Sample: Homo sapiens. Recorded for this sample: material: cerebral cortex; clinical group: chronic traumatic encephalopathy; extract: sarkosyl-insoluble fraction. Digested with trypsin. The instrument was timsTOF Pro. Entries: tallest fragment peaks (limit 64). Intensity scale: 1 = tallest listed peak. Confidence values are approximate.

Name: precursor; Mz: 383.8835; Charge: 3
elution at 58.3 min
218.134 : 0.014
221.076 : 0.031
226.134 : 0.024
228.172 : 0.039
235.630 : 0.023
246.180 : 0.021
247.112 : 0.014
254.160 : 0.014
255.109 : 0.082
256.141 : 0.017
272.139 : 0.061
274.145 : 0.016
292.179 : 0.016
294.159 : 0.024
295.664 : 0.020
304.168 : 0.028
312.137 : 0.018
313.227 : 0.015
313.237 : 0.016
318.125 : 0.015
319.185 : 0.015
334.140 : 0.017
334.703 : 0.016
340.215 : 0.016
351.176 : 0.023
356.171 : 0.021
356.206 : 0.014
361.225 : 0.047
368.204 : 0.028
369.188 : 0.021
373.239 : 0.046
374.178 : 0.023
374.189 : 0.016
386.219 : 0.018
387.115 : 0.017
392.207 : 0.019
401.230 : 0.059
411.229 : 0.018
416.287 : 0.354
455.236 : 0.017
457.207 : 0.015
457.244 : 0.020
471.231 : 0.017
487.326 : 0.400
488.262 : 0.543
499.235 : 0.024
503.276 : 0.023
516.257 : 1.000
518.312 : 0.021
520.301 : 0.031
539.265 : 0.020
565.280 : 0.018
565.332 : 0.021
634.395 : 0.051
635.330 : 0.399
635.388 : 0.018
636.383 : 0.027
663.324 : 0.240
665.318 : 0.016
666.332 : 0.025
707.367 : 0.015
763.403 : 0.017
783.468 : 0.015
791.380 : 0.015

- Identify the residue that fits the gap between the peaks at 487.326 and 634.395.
  With a residue mass of 147.068, phenylalanine (F) matches the gap of 147.069.

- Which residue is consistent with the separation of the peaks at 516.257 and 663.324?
  Gap 147.067: phenylalanine (F), residue mass 147.068.

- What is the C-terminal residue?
  The residue is lysine (K).

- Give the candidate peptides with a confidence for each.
  DRPFFAGLVK
Est. probability: 0.99
Also possible: n/a

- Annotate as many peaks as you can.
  {"228.172": "y2-H2O", "246.180": "y2", "254.160": "internal-RP", "255.109": "b2-NH3", "272.139": "b2", "351.176": "b3-H2O", "369.188": "b3", "401.230": "internal-RPF", "416.287": "y4", "487.326": "y5", "488.262": "a4", "499.235": "b4-NH3", "516.257": "b4", "634.395": "y6", "635.330": "a5", "663.324": "b5", "791.380": "b7"}

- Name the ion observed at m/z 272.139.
  At m/z 272.139 the ion is b2, which denotes the first 2 residues (DR), charge 1+.